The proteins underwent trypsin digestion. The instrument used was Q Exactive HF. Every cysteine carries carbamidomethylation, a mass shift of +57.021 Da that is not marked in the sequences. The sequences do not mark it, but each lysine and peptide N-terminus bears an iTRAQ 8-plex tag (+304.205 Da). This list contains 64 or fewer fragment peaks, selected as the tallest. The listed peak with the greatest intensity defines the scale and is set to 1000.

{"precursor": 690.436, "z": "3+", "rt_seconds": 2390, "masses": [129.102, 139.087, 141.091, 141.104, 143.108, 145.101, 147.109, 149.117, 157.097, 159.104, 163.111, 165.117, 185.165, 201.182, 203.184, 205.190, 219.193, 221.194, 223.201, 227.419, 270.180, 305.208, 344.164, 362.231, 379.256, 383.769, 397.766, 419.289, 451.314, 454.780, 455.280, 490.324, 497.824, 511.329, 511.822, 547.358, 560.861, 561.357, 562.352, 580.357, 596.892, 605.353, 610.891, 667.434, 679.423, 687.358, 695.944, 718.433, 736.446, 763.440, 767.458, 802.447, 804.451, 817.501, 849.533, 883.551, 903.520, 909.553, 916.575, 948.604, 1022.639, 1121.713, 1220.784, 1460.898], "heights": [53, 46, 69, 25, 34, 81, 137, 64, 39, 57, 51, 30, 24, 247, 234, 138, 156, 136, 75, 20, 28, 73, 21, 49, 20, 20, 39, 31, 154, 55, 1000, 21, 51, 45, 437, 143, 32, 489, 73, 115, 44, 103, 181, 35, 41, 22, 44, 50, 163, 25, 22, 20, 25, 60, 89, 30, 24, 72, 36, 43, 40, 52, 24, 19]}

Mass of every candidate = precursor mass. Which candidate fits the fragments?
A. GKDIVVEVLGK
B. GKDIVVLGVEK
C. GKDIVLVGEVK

B, i.e. GKDIVVLGVEK.

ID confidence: 99%
What each peak is:
451.314,y1
580.357,y2
679.423,y3
736.446,y4
849.533,y5
948.604,y6
362.231,b1
397.766,b2++
909.553,b3
455.280,b3++
1022.639,b4
511.822,b4++
1121.713,b5
561.357,b5++
1220.784,b6
610.891,b6++
667.434,b7++
695.944,b8++
562.352,y2-H2O
718.433,y4-H2O
129.102,GV-CO internal
157.097,GV internal
270.180,VLG internal
305.208,tag ion